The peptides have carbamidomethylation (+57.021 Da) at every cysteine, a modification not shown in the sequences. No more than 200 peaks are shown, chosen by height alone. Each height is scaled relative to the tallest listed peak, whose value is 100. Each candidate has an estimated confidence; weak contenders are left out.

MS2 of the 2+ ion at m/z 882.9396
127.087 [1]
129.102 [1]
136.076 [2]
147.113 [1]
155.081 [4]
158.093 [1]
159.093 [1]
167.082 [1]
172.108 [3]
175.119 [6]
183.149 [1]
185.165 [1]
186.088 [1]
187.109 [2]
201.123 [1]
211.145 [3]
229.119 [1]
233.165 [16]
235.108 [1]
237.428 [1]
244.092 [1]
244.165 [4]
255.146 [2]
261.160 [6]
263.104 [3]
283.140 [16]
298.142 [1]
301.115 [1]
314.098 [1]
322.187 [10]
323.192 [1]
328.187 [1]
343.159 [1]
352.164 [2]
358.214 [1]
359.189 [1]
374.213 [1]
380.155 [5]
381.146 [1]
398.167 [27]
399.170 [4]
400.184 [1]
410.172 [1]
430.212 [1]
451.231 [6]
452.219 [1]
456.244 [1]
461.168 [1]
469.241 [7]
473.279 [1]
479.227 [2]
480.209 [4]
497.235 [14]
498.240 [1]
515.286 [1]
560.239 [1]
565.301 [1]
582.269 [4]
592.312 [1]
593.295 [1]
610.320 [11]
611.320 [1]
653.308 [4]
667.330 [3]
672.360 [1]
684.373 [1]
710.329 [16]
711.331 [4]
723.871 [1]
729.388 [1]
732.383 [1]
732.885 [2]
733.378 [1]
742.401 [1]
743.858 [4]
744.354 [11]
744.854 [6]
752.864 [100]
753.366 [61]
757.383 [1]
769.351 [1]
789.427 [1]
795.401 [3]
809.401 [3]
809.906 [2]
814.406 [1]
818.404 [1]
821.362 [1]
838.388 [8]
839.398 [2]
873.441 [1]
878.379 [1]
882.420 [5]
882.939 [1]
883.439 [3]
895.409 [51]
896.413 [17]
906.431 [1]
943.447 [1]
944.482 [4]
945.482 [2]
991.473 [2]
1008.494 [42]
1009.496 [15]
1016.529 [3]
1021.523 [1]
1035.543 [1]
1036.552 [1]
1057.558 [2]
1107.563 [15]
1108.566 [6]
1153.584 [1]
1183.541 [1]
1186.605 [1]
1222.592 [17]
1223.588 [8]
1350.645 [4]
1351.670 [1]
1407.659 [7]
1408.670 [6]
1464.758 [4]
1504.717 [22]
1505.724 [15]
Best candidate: FLPGQDVLGQGAMEFR (confidence 0.99)
Formula: C79H121N21O23S
Error: -1.0 ppm
Backbone bonds with an ion: 15 of 15
Assignments:
752.86,y14(2+)
753.37,y14(2+) iso1
895.41,y8
1008.49,y9
398.17,int(PGQD)
1504.72,y14
1222.59,y11
896.41,y8 iso1
233.17,a2
710.33,y6
283.14,int(PGQ)
1505.72,y14 iso1
1009.50,y9 iso1
1107.56,y10
497.24,int(PGQDV)
744.35,y14-NH3(2+)
610.32,int(PGQDVL)
322.19,y2
838.39,y7
1223.59,y11 iso1
1407.66,y13
175.12,y1
1408.67,y13 iso1
1108.57,y10 iso1
451.23,y3
744.85,y14-NH3(2+) iso1
261.16,b2
743.86,y14-H2O(2+)
582.27,y4
711.33,y6 iso1
155.08,int(PG)
653.31,y5
399.17,int(PGQD) iso1
1350.65,y12
809.40,y15(2+)
211.15,int(LP)
991.47,y9-NH3
839.40,y7 iso1
809.91,y15(2+) iso1
183.15,int(LP-CO)
729.39,a7
158.09,y1-NH3
821.36,y7-NH3
343.16,int(QDV)
878.38,y8-NH3
301.12,int(GQD)
400.18,int(GQDV)
328.19,int(DVL)
498.24,int(PGQDV) iso1
358.21,b3
611.32,int(PGQDVL) iso1
757.38,b7
882.94,precursor(2+)
244.09,int(QD)
186.09,int(GQ)
456.24,int(QDVL)
323.19,y2 iso1
127.09,int(PG-CO)

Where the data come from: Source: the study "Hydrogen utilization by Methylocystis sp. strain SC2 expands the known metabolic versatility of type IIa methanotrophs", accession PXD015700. The sample was prepared from Methylocystis hydrogenophila. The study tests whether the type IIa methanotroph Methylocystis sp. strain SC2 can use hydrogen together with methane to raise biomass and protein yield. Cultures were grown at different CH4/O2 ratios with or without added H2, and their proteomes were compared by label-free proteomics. Conditions of this sample: strain: SC2; material: cells. Proteins were digested with trypsin. Acquired on Q Exactive.